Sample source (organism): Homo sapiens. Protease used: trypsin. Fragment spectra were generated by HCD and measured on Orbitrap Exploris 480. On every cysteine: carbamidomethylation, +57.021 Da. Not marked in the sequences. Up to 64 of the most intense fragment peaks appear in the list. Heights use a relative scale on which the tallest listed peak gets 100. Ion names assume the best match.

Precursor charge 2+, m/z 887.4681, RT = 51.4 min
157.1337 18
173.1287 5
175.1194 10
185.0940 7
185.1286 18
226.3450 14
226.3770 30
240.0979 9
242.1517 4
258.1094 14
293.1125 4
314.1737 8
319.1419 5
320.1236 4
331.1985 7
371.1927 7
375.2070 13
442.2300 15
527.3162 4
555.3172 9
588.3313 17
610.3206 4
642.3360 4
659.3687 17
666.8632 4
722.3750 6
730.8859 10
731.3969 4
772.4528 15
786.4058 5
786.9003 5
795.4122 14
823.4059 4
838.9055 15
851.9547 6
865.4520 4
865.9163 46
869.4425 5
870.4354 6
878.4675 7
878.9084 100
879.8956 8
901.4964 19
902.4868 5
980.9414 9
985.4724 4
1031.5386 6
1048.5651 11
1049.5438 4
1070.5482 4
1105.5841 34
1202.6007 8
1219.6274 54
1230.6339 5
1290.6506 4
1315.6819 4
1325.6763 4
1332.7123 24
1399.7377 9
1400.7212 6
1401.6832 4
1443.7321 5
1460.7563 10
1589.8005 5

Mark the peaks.
375.2070,y3 +PMK
588.3313,y5 +GR
659.3687,y6 +A
772.4528,y7 +L
901.4964,y8 +E
1048.5651,y9 +F
1105.5841,y10 +G
1219.6274,y11 +N
610.3206,y11(2+)
1332.7123,y12 +L
666.8632,y12(2+)
1460.7563,y13 +Q
730.8859,y13(2+)
1589.8005,y14 +E
795.4122,y14(2+)
851.9547,y15(2+) +L
185.1286,b2 +AL
314.1737,b3 +E
442.2300,b4 +Q
555.3172,b5 +L
1399.7377,b13
642.3360,y6-17
1031.5386,y9-17
1202.6007,y11-17
1315.6819,y12-17
1443.7321,y13-17
722.3750,y13-17(2+)
786.4058,y14-18(2+)
786.9003,y14-17(2+)
985.4724,b9-17
157.1337,a2
878.4675,p-18(2+)
240.0979,internal-EQ-18
242.1517,internal-QL
258.1094,internal-EQ
319.1419,internal-NGF
371.1927,internal-LEQ

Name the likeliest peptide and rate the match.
{"ALEQLNGFELAGRPMK": 0.99}

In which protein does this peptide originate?
RNA-binding protein 39 (RBM39, Q14498), residues 307 to 322.

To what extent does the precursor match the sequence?
By calculation the m/z is 887.4694, which means an error of -1.5 ppm.